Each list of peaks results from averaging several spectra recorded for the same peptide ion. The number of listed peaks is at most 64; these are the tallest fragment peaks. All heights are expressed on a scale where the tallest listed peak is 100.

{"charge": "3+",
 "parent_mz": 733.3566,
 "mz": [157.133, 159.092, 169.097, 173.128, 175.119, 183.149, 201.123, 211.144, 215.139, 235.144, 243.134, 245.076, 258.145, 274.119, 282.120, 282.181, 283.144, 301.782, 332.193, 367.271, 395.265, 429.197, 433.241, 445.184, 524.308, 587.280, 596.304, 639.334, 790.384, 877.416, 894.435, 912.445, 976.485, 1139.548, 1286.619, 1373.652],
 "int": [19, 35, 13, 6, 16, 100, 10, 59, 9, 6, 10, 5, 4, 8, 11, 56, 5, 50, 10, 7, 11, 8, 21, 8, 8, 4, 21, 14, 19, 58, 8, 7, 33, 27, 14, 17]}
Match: PLALEDWSFYVSGHYTGQK (prob. 99%)
Modified residues: none; Matched intensity: 82%; Protein: Colicin I receptor (cirA, P17315)
Interpreted peaks: immonium W at 159.092, a2 at 183.149, b2 at 211.144, internal LE-CO at 215.139, internal LE at 243.134, internal ED at 245.076, y2-NH3 at 258.145, internal WS at 274.119, internal SGH at 282.120, b3 at 282.181, y3 at 332.193, a4 at 367.271, b4 at 395.265, internal ALED at 429.197, y4 at 433.241, internal SGHY at 445.184, b5 at 524.308, y5 at 596.304, b6 at 639.334, y7 at 790.384, y8 at 877.416, b8-H2O at 894.435, b8 at 912.445, y9 at 976.485, y10 at 1139.548, y11 at 1286.619, y12 at 1373.652

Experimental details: Species: Escherichia coli. The fragments were produced by HCD.